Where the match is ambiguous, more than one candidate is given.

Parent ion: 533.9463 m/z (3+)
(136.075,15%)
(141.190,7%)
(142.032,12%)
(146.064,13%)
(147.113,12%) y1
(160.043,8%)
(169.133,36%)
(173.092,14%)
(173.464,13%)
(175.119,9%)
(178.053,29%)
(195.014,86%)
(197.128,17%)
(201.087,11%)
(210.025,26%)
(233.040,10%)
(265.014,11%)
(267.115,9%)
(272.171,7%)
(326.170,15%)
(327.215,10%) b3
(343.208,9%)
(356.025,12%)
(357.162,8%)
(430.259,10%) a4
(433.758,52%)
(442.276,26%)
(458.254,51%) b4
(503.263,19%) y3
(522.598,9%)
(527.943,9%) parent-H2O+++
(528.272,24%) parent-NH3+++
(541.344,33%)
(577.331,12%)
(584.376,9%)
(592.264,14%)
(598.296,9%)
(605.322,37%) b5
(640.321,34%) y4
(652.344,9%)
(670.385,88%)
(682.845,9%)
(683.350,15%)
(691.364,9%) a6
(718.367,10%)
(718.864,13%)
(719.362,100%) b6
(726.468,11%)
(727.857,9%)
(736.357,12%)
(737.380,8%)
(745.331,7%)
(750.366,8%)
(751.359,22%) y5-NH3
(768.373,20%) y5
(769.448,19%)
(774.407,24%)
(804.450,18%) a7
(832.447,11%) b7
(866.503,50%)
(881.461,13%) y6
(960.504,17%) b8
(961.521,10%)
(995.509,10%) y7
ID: RLGMFNIQHC[Carbamidomethyl]K[Crotonyl]K
How sure: strong
Chemical formula: C70H114N22O17S2 | Monoisotopic mass: 1598.8174 Da | Error: -0.2 ppm | Share of listed intensity explained: 34% | Cleavages seen: 8 of 11 | Source protein: Alpha-1-antitrypsin (SERPINA1, P01009) | Position in protein: 247-258 | Protein's organism: Homo sapiens | Precursor neutral mass: 1598.817 Da | Residues whose order the peaks leave open: R1-G3, C10-K11

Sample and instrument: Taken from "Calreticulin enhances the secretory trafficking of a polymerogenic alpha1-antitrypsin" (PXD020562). Source organism: Homo sapiens. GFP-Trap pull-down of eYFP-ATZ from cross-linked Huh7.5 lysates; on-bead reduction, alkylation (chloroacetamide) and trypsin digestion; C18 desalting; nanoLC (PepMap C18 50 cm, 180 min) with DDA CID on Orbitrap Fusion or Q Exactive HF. Sample details: strain: Huh7.5; material: hepatoma cells; treatment: transfected with eYFP-ATZ; extract: GFP-Trap pull-down of eYFP-ATZ. Proteolytic enzyme: trypsin. Fragmentation method: HCD.